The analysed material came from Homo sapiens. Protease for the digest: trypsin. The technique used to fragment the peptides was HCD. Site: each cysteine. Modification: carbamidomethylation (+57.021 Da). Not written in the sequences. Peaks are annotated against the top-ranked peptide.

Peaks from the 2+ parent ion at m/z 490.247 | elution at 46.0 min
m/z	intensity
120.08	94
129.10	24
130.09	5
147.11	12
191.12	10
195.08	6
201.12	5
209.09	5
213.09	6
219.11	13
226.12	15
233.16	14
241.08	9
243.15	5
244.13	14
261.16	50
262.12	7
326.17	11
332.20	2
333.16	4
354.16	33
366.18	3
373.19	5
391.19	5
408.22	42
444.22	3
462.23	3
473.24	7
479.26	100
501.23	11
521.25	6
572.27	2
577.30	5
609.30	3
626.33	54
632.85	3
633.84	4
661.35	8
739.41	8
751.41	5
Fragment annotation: y4+ 479.26, immonium F 120.08, y5+ 626.33, y2+ 261.16, y3+ 408.22, b3+ 354.16, y1-H2O+ 129.10, y2-NH3+ 244.13, int. FA 219.11, y1+ 147.11, a3+ 326.17, b4+ 501.23, int. FA-CO 191.12, b2+ 241.08, y6+ 739.41, int. FN 262.12, a4+ 473.24, a2+ 213.09, y3-NH3+ 391.19, y2-H2O+ 243.15, y1-NH3+ 130.09, int. AFN 333.16, y5-NH3+ 609.30, y4-NH3+ 462.23, int. FAF 366.18, b5+ 572.27, int. LFA 332.20
Proposed peptide: [-17.0265]-QELFAFNK (prob. 99%)
Chemical formula: C47H66N10O13
Calculated mass: 978.4811 Da
Share of listed intensity explained: 87%
Backbone bonds with an ion: 6 of 7
Source protein: Lethal(2) giant larvae protein homolog 1 (LLGL1, Q15334)
Species: Homo sapiens
Measured neutral mass: 978.479 Da